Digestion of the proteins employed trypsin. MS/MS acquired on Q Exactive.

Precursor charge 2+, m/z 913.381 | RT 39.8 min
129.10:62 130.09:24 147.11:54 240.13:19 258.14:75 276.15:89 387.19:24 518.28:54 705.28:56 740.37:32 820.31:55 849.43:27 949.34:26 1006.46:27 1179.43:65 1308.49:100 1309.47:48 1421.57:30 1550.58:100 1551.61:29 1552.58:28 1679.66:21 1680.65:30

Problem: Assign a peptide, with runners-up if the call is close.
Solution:
- SSGSRDDDETEELEEK (very strong, 99%)

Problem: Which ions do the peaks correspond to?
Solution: 147.11 y1 | 276.15 y2 | 518.28 y4 | 1006.46 y8 | 705.28 b7 | 820.31 b8 | 949.34 b9 | 1179.43 b11 | 1308.49 b12 | 1421.57 b13 | 1679.66 b15 | 129.10 y1-H2O | 130.09 y1-NH3 | 258.14 y2-H2O | 387.19 y3-H2O

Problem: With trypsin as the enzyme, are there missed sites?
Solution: 1 missed: after R5.

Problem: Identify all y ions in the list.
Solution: y1, y2, y4 and y8.

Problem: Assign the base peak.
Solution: Ion: b12. m/z: 1308.49. Corresponds to the first 12 residues (SSGSRDDDETEE), charge 1+.